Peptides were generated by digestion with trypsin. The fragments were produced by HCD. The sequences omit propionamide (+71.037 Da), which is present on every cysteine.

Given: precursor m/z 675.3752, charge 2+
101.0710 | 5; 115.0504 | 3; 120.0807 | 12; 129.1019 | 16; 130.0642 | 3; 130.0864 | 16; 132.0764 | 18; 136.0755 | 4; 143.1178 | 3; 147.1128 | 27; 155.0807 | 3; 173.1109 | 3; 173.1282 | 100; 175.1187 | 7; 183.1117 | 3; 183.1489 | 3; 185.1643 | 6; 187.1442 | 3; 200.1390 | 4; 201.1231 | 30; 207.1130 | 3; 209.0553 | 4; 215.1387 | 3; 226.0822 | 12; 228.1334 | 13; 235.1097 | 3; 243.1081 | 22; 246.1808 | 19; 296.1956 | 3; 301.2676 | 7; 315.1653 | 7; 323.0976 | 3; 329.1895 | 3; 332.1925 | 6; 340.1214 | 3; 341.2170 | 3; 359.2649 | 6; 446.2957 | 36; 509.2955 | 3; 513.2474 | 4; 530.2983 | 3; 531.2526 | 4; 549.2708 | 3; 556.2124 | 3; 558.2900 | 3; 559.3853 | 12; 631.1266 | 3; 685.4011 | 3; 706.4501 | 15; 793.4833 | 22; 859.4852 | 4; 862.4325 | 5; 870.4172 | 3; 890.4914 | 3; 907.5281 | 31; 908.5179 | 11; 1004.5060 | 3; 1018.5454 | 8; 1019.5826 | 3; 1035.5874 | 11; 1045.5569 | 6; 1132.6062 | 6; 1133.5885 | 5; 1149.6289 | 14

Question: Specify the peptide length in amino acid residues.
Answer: Number of residues: 12.

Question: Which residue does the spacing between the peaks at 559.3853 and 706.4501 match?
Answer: Gap: 147.0648 | Match: phenylalanine (F) | Residue mass: 147.0684

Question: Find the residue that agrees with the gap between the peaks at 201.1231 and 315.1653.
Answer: The peaks are 114.0422 apart, matching asparagine (N) with residue mass 114.0429.

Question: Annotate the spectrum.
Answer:
147.1128	y1
246.1808	y2
359.2649	y3
446.2957	y4
559.3853	y5
706.4501	y6
793.4833	y7
907.5281	y8
1035.5874	y9
1149.6289	y10
201.1231	b2
315.1653	b3
129.1019	y1-H2O
130.0864	y1-NH3
890.4914	y8-NH3
1018.5454	y9-NH3
509.2955	y9-H2O^2
1132.6062	y10-NH3
183.1117	b2-H2O
173.1282	a2
200.1390	int LN-CO
207.1130	int SF-CO
228.1334	int LN
235.1097	int SF
243.1081	int NQ
101.0710	Q immonium
120.0807	F immonium

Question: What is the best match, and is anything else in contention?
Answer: SLNQNSFISLVK [confident]

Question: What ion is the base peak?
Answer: The m/z 173.1282 peak is a2, meaning the first 2 residues (SL), charge 1+, minus CO.

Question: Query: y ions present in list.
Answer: y1, y2, y3, y4, y5, y6, y7, y8, y9 and y10.

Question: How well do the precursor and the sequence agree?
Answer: Computed m/z 675.3748, giving +0.6 ppm error.